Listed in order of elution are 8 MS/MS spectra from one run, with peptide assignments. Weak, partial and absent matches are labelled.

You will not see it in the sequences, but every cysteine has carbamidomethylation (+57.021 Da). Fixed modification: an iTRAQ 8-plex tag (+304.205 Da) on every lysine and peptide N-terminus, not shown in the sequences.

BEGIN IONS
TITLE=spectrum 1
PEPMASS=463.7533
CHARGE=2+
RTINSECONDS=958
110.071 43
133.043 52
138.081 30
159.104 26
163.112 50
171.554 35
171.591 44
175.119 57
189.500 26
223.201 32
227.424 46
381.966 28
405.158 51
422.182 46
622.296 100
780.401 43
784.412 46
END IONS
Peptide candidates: no peptide assigned
Observed mass: 925.492 Da

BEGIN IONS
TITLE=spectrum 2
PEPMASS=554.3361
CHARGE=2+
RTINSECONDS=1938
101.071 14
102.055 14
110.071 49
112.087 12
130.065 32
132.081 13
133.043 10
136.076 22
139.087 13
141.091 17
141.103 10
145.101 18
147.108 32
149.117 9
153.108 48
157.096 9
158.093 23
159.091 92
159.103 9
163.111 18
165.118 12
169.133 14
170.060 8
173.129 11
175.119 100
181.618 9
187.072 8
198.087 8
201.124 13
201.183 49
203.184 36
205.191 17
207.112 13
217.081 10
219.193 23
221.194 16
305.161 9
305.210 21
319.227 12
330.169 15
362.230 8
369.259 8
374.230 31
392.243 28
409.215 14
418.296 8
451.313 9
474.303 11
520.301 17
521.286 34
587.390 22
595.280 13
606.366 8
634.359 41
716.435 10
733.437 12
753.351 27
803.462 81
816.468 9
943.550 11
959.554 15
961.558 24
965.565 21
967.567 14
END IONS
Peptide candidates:
- SELVTVR: 80%
Observed mass: 1106.658 Da
Fragment matches: imm(E) (102.06), imm(R-NH3) (112.09), y1-NH3 (158.09), y1 (175.12), tag ion (305.21), b1 (392.24), y4 (474.30), b2 (521.29), y5 (587.39), a3 (606.37), y6 (716.44), b4 (733.44), b5-H2O (816.47)

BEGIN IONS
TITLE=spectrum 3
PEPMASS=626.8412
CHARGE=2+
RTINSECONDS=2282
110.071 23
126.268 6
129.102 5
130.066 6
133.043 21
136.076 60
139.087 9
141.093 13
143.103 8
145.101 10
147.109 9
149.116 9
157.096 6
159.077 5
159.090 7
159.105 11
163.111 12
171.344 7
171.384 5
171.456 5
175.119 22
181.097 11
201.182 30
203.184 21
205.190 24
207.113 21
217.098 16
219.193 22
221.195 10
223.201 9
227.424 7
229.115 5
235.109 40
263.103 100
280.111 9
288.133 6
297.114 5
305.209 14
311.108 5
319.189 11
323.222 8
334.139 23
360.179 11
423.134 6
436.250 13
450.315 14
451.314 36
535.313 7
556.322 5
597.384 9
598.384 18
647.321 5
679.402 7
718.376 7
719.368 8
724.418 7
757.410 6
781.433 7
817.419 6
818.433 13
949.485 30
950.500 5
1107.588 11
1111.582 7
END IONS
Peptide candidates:
- MVASWAQR: 70%
Observed mass: 1251.668 Da
Fragment matches: imm(W) (159.09), y1 (175.12), tag ion (305.21), b1 (436.25), b2 (535.31), y5 (647.32), y6 (718.38), y7 (817.42), b6 (950.50)

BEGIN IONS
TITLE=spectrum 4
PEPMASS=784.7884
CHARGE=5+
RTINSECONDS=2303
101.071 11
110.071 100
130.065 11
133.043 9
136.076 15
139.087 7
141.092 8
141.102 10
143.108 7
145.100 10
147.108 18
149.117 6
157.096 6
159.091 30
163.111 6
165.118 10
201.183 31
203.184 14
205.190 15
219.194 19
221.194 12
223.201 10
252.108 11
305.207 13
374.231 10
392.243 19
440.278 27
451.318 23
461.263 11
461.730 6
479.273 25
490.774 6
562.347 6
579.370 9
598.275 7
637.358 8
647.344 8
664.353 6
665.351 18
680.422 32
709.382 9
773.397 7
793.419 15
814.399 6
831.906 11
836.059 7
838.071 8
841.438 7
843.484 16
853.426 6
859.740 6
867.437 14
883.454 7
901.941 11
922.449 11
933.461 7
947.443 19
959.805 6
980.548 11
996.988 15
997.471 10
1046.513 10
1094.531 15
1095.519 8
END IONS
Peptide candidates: not identified
Observed mass: 3918.906 Da

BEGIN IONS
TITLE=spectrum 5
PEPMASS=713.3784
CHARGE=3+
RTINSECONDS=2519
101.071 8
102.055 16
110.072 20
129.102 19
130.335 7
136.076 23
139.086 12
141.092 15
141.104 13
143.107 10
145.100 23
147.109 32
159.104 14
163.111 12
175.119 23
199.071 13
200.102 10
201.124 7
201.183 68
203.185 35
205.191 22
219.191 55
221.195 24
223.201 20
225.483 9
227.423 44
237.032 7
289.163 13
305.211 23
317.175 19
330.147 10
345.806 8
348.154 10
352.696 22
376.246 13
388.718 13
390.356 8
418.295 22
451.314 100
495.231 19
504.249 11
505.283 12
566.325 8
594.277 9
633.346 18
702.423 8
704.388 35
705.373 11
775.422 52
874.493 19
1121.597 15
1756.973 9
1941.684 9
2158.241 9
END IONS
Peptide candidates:
- AEQAAVASEFESYK: 90%
Mods: only the fixed ones; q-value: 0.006; Observed mass: 2137.113 Da
Fragment matches: imm(Q) (101.07), imm(E) (102.06), imm(Y) (136.08), tag ion (305.21), b1 (376.25), y1 (451.31), b2 (505.28), b3 (633.35), b4 (704.39), b5 (775.42), b6 (874.49)

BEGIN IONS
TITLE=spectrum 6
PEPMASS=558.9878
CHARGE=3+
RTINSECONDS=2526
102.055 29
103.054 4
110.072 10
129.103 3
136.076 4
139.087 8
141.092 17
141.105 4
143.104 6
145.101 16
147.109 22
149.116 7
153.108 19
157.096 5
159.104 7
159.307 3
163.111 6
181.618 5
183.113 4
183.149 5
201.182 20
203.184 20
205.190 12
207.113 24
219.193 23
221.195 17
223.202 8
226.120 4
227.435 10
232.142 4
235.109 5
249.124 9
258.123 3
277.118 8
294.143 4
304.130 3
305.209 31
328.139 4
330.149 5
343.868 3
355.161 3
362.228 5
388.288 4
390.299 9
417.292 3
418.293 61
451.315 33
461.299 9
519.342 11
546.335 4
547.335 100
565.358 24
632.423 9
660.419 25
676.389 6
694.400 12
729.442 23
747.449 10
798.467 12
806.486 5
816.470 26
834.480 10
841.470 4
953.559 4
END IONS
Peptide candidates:
- IELSSFENK: 99%
Mods: only the fixed ones; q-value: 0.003; Species: Capra hircus; Observed mass: 1673.942 Da
Fragment matches: imm(E) (102.06), internal FE-CO (249.12), internal FE (277.12), tag ion (305.21), a1 (390.30), b1 (418.29), y1 (451.32), a2 (519.34), b2 (547.34), y2 (565.36), a3 (632.42), b3 (660.42), y3-H2O (676.39), y3 (694.40), b4-H2O (729.44), b4 (747.45), a5 (806.49), b5-H2O (816.47), b5 (834.48), y4 (841.47)

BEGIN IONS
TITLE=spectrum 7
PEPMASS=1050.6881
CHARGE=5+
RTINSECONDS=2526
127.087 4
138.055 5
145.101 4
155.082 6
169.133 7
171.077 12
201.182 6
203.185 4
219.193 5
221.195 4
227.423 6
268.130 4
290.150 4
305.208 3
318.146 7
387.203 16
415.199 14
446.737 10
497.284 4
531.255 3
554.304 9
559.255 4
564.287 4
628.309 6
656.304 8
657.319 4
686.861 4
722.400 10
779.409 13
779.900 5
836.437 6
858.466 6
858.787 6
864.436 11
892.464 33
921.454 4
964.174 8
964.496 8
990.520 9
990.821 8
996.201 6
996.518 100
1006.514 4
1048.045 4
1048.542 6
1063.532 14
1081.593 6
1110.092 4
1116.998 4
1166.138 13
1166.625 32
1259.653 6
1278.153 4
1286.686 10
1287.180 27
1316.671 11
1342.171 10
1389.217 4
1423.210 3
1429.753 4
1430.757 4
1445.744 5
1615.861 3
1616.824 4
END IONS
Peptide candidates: unidentified
Observed mass: 5248.404 Da

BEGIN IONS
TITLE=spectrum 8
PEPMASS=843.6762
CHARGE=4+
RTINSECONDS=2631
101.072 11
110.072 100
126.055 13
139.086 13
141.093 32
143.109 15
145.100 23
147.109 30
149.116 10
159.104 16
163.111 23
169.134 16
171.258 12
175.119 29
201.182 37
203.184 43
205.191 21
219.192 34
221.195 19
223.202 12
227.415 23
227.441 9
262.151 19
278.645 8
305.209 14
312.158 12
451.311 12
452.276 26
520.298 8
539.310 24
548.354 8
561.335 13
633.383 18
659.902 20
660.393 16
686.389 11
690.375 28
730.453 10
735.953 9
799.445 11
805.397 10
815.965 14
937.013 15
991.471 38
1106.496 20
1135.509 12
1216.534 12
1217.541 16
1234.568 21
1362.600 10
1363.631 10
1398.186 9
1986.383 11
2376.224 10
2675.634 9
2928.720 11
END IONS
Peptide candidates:
- FSFLSKPVDENHQQDGEDESLVSR: 99%
Mods: only the fixed ones; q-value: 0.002; Observed mass: 3370.676 Da
Fragment matches: imm(Q) (101.07), imm(H) (110.07), y1 (175.12), y2 (262.15), internal PVD (312.16), b1 (452.28), b2 (539.31), y5 (561.34), b6 2+ (659.90), b3 (686.39), y6 (690.38), y7 (805.40), b11 2+ (937.01), y9 (991.47), y10 (1106.50), y11-H2O (1216.53), y11-NH3 (1217.54), y11 (1234.57), y12 (1362.60)

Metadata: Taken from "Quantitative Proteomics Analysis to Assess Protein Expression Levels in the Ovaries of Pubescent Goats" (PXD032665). Taxonomy: Capra hircus. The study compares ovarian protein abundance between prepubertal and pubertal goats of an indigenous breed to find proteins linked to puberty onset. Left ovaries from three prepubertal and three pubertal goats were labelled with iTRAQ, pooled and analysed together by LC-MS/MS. Cleavage enzyme: trypsin. MS used: Q Exactive HF.